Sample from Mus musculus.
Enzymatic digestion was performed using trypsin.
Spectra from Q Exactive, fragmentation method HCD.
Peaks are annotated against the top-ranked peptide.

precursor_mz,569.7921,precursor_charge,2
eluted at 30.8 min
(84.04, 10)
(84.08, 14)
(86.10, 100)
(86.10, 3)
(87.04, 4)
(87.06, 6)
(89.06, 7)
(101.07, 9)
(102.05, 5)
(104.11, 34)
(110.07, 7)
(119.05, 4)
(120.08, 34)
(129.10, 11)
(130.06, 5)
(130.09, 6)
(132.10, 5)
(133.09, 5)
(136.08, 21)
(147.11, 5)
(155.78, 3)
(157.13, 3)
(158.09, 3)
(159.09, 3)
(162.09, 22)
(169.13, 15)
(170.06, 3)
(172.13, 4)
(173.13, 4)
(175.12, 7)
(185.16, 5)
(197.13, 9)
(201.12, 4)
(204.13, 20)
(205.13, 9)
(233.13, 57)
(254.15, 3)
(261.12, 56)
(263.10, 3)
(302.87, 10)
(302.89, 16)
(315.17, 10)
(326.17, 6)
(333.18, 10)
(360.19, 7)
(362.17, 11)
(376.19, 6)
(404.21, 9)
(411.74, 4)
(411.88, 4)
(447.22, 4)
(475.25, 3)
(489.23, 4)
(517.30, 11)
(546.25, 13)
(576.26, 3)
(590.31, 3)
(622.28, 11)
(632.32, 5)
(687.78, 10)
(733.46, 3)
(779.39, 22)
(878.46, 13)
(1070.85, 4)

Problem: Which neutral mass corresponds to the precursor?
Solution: From (m/z − 1.00728) × 2 we get 1137.570 Da.

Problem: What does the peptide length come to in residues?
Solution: The peptide has 10 residues.

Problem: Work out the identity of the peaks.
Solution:
* 147.11 = y1 +K
* 204.13 = y2 +G
* 333.18 = y3 +E
* 404.21 = y4 +A
* 517.30 = y5 +L
* 632.32 = y6 +D
* 779.39 = y7 +F
* 878.46 = y8 +V
* 475.25 = y9(2+) +A
* 261.12 = b2 +(+26)-YA
* 360.19 = b3 +V
* 622.28 = b5 +FD
* 129.10 = y1-18
* 130.09 = y1-17
* 315.17 = y3-18
* 162.09 = a1
* 233.13 = a2
* 263.10 = int(FD)
* 362.17 = int(VFD)
* 376.19 = int(FDL)
* 447.22 = int(FDLA)
* 84.04 = immonium E-18
* 84.08 = immonium K-17
* 86.10 = immonium L/I
* 102.05 = immonium E
* 120.08 = immonium F
* 136.08 = immonium Y

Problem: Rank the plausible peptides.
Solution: {"(+26)-YAVFDLAEGK": 0.85}

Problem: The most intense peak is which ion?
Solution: m/z 86.10 is labelled immonium L/I, which refers to the immonium ion of leucine or isoleucine.

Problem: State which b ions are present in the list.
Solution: b2, b3 and b5.

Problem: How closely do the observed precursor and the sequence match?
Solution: We calculate m/z 569.7926, so the error is -0.9 ppm.

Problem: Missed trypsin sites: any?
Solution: No missed cleavages.